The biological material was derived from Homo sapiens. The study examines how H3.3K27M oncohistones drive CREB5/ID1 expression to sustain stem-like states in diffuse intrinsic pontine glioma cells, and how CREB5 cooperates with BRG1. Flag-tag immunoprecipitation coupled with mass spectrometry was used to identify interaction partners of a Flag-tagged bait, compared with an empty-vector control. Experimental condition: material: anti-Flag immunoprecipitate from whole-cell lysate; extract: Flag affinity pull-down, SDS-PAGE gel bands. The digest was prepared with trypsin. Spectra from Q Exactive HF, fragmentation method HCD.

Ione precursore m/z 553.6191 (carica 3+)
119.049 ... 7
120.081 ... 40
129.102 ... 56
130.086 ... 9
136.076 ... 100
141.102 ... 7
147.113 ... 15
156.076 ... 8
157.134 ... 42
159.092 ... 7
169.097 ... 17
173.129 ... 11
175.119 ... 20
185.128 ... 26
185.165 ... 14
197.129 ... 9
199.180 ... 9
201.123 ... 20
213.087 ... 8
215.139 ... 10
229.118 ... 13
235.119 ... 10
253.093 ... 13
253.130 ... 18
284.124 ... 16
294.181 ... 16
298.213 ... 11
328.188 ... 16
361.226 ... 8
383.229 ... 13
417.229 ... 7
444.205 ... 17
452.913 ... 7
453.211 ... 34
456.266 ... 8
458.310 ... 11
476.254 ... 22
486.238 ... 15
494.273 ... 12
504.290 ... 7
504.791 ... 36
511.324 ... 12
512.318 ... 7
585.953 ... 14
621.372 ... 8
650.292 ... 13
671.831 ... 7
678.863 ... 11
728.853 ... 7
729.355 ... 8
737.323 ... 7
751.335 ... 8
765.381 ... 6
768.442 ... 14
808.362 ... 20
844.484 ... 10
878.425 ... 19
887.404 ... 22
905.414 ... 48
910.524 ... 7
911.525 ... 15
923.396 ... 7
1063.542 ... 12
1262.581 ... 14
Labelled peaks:
| m/z | ion |
|---|---|
| 253.093 | b2 +HD |
| 494.273 | b4 +KI |
| 417.229 | b7++ +PEI |
| 671.831 | b11++ |
| 728.853 | b12++ +N |
| 185.128 | y2-H2O |
| 159.092 | Imm-W |
| 729.355 | b12++ M+1 |
Proposed peptide: HDKIPEIWEGHNIA
Confidence: low
Lower-ranked matches: nothing close
Precursor neutral mass: 1657.835 Da